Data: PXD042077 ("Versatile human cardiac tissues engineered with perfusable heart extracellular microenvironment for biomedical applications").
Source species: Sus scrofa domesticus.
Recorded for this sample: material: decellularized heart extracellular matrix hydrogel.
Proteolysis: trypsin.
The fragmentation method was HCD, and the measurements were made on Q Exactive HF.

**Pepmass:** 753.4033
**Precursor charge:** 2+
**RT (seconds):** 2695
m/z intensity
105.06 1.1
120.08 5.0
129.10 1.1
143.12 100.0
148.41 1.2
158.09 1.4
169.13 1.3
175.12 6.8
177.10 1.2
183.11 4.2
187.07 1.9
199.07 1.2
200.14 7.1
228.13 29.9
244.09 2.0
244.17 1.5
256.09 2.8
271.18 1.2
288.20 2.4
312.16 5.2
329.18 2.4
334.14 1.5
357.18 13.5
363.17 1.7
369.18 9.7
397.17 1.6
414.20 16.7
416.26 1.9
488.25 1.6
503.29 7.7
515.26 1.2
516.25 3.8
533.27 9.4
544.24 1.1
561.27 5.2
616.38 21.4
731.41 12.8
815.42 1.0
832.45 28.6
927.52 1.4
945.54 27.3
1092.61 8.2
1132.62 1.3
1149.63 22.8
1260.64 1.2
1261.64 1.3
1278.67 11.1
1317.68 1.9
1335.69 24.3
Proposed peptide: [+57.0215]-IGEGFLTDLSQLR
ID confidence: 80%
Neutral mass: 1504.792 Da
Annotation:
120.08  immonium F
143.12  a1
158.09  y1-17
175.12  y1
187.07  internal GE
200.14  a2
228.13  b2
244.09  internal GEG
271.18  y2-17
288.20  y2
329.18  a3
334.14  internal EGF
357.18  b3
414.20  b4
416.26  y3
503.29  y4
533.27  a5
561.27  b5
616.38  y5
731.41  y6
815.42  y7-17
832.45  y7
927.52  y8-18
945.54  y8
1092.61  y9
1149.63  y10
1261.64  y11-17
1278.67  y11
1317.68  y12-18
1335.69  y12